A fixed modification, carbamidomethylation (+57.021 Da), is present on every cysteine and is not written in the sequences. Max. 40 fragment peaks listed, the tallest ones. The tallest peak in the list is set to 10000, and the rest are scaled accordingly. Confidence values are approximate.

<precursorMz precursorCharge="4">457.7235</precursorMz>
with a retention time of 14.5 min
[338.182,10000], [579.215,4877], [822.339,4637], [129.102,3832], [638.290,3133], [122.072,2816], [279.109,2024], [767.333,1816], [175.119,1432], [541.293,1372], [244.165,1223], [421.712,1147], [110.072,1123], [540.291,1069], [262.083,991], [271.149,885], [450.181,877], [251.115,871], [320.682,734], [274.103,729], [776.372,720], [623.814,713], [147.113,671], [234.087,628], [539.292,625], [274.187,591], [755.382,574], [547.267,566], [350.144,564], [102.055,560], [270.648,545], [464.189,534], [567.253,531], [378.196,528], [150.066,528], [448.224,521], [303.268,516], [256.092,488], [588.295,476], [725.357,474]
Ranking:
- KSPSESTEEKAN[+0.9840]GTHPK (probable)
PTMs: deamidation on N12
Formula: C75H122N22O31
Theoretical neutral mass: 1826.8646 Da
Precursor error: +0.1 ppm
Bonds covered: 4 of 16
Precursor neutral mass: 1826.865 Da
Peak assignments:
- 147.113: y1
- 244.165: y2
- 539.292: y5
- 725.357: y7
- 129.102: y1-18
- 547.267: y10-18(2+)
- 102.055: E immonium
- 110.072: H immonium

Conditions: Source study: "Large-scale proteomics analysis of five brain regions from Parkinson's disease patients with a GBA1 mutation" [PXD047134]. The biological source of the sample is Homo sapiens. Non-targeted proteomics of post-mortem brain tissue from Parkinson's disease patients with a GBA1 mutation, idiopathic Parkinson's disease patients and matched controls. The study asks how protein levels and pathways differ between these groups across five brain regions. Sample conditions: material: brain tissue; clinical group: idiopathic Parkinson's disease. For digestion, trypsin was used. How were the spectra acquired? On Q Exactive HF, using HCD.